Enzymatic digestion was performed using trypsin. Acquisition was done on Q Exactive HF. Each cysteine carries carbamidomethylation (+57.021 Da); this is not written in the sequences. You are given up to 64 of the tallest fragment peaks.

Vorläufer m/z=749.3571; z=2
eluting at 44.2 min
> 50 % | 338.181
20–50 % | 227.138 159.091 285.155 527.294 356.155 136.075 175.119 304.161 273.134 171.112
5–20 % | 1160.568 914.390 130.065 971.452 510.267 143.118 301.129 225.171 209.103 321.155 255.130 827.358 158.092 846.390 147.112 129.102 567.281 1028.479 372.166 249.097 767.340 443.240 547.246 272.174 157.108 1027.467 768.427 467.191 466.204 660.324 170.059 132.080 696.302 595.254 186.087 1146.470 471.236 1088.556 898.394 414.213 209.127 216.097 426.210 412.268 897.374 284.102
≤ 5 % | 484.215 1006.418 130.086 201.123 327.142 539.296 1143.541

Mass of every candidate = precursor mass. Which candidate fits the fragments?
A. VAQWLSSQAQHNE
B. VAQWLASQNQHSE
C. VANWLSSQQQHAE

C

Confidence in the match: very high
Ions assigned:
- a2, 143.118
- immonium W, 159.091
- b2, 171.112
- b3, 285.155
- y3, 356.155
- ANW internal, 372.166
- NWL internal, 414.213
- a4, 443.240
- y4-H2O, 466.204
- y4-NH3, 467.191
- b4, 471.236
- y4, 484.215
- y5-NH3, 595.254
- y7, 827.358
- y8-NH3, 897.374
- y8, 914.390
- y9, 1027.467
- y9 iso1, 1028.479
Likely interfering peptide: RLAADGIAYNDYR (2+), giving y1 175.119, y2 338.181, b4 412.268, b5 527.294, y8 971.452, b11 1160.568